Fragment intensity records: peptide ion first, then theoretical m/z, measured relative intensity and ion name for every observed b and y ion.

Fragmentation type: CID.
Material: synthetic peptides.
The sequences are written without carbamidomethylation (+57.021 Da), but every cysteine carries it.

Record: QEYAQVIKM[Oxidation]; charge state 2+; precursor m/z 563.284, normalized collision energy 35
166.053 9 y1+
258.108 12 b2+
294.148 100 y2+
407.232 76 y3+
421.172 9 b3+
434.733 15 y7++
492.209 6 b4+
506.301 76 y4+
620.267 6 b5+
634.359 36 y5+
705.396 33 y6+
719.336 9 b6+
832.420 27 b7+
868.460 42 y7+
960.515 18 b8+

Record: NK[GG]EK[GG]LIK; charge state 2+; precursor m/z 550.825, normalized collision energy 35
260.197 8 y2+
357.188 25 b2+
373.281 9 y3+
421.230 2 b5++
477.772 2 b6++
486.231 13 b3+
493.803 100 y6++
615.419 18 y4+
728.369 8 b4+
744.461 62 y5+
841.453 13 b5+
954.537 33 b6+
986.599 2 y6+

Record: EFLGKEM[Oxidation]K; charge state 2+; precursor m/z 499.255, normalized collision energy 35
277.118 38 b2+
294.148 50 y2+
361.199 50 y6++
423.191 12 y3+
434.733 62 y7++
608.307 100 y5+
704.361 38 b6+
721.391 75 y6+
851.397 12 b7+

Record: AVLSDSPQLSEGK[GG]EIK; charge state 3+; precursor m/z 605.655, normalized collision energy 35
284.197 2 b3+
621.838 1 y10++
665.354 4 y11++
722.868 9 y12++
766.384 31 y13++
822.926 100 y14++